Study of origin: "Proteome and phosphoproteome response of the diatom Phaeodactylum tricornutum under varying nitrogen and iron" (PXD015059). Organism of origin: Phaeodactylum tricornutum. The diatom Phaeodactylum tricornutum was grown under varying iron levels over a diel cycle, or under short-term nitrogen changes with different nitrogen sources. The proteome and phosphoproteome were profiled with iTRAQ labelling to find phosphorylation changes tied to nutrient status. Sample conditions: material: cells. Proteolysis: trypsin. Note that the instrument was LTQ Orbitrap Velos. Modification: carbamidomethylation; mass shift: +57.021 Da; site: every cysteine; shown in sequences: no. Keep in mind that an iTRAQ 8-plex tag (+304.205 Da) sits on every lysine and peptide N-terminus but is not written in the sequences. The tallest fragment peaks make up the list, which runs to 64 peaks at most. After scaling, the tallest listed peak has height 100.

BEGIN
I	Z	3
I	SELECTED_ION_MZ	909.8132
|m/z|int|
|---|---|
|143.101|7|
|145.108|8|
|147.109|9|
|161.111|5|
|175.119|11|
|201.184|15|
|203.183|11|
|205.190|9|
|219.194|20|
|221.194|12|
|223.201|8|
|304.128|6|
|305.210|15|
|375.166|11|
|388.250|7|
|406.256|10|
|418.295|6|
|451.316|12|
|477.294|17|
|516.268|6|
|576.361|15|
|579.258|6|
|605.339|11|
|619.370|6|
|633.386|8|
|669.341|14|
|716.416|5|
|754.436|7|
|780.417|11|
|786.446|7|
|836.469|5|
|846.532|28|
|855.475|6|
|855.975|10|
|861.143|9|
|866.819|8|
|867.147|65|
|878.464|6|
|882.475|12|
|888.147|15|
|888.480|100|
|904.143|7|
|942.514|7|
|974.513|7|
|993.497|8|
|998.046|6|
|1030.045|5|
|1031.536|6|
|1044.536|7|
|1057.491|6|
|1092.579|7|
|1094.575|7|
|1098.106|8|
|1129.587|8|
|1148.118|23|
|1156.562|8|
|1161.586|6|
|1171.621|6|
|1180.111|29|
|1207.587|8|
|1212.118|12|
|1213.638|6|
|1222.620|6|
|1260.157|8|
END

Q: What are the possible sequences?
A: TAVGM[+15.9949]PFKDVATTDSIFM[+15.9949]R (99%)

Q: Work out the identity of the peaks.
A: 175.119 [y1] | 305.210 [whole tag] | 406.256 [b1] | 477.294 [b2] | 576.361 [b3] | 605.339 [y5-CH4SO] | 633.386 [b4] | 669.341 [y5] | 716.416 [b5-CH4SO] | 780.417 [b5] | 786.446 [b9++] | 888.480 [precursor-CH4SO+++] | 904.143 [precursor-NH3+++] | 974.513 [y14++] | 993.497 [y9-CH4SO] | 1030.045 [b14++] | 1057.491 [y9] | 1129.587 [y18-CH4SO++] | 1156.562 [y10] | 1161.586 [y18++] | 1207.587 [y11-CH4SO]

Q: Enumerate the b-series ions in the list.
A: b1, b2, b3, b4, b5, b9 and b14.

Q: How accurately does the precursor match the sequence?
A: Error -2.0 ppm vs. calculated m/z 909.8150.

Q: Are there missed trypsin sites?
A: Number missed: 1, directly after K8.

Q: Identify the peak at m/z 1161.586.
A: The ion y18++ accounts for m/z 1161.586: the last 18 residues (AVGMPFKDVATTDSIFMR), charge 2+.